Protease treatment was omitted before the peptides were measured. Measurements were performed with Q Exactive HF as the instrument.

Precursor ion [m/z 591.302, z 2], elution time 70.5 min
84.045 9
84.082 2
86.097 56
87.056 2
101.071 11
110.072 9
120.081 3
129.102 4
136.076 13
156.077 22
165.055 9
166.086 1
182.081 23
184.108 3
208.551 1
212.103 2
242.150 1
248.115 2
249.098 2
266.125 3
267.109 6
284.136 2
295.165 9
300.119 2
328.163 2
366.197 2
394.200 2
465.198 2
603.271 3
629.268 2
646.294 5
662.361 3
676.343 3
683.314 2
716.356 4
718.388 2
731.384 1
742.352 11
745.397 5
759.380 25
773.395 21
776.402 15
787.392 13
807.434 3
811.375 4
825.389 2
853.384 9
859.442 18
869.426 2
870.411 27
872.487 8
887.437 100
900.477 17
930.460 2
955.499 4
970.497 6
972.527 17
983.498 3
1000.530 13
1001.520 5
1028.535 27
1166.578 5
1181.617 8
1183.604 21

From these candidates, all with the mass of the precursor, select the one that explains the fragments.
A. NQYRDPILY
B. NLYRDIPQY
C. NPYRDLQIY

C, which is NPYRDLQIY. Tally of matched b and y ions: 4 for A, 2 for B and 9 for C.

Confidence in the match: very strong
Annotation: {"immonium Q-NH3": 84.05, "immonium L/I": 86.10, "a1": 87.06, "immonium Q": 101.07, "immonium Y": 136.08, "y1": 182.08, "a2": 184.11, "b2": 212.10, "internal LQ": 242.15, "y2": 295.17, "b5-NH3": 629.27, "b5": 646.29, "a6": 731.38, "b6-NH3": 742.35, "b6": 759.38, "internal PYRDLQ": 773.40, "y6": 807.43, "a7": 859.44, "b7-H2O": 869.43, "b7-NH3": 870.41, "b7": 887.44, "y7": 970.50, "a8": 972.53, "b8-NH3": 983.50, "b8": 1000.53}